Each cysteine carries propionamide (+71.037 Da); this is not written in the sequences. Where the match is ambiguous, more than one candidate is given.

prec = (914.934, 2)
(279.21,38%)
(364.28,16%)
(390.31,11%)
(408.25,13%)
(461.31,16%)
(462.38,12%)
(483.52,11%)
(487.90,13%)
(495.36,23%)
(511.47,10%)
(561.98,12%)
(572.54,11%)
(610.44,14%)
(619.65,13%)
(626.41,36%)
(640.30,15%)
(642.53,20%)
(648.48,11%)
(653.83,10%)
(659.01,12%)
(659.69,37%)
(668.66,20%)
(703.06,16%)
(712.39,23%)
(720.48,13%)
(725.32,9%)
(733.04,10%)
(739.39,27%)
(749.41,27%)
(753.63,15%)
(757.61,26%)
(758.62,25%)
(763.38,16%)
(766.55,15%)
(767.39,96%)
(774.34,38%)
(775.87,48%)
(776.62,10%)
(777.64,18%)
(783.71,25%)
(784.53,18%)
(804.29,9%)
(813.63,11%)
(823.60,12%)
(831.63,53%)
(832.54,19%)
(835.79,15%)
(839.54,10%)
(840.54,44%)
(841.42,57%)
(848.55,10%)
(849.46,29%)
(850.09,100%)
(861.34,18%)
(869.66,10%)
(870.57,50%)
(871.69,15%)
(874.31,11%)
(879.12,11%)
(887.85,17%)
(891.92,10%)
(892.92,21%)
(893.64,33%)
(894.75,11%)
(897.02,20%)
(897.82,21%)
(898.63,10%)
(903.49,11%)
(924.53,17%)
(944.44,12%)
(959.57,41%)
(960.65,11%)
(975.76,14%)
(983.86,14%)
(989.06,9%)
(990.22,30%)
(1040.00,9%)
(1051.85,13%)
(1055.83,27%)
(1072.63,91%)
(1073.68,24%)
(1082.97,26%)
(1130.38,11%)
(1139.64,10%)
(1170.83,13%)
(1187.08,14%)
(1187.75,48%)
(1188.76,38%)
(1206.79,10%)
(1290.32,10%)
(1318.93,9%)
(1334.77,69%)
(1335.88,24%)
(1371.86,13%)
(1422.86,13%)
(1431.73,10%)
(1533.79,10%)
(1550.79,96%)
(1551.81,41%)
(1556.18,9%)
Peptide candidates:
  KLDTNSDGQLDFSEFL (99%)
PTMs: none
Molecular formula: C80H121N19O30
Theoretical neutral mass: 1827.8527 Da
Explained intensity: 39%
Cleavages seen: 11 of 15
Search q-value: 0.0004
Protein match: Protein S100-A11 (S100A11, P31949)
Position in protein: 66-81
Protein's organism: Homo sapiens
Measured neutral mass: 1827.853 Da
Termini: one end was not made by the enzyme
Stretches of unproven order: K1-T4, F15-L16
Matched peaks: y2 = 279.21 | y3-18 = 390.31 | y3 = 408.25 | y4 = 495.36 | b5 = 572.54 | y5 or b6-17 = 642.53 | b6 = 659.69 | y6 or b7-17 = 757.61 | b7 = 774.34 | b8 = 831.63 | b8 13C = 832.54 | y7 = 870.57 | y7 13C = 871.69 | b9 = 959.57 | b9 13C = 960.65 | y9 = 1055.83 | b10 = 1072.63 | b10 13C = 1073.68 | b11 = 1187.75 | b11 13C = 1188.76 | b12 = 1334.77 | b12 13C = 1335.88 | y12 = 1371.86 | b14-17 = 1533.79 | b14 = 1550.79 | b14 13C = 1551.81

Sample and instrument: Source species: Homo sapiens. The proteins were cleaved with trypsin. Acquisition details: instrument LTQ Orbitrap Velos, fragmentation CID. The fragment scans are low resolution (about ±0.5 m/z).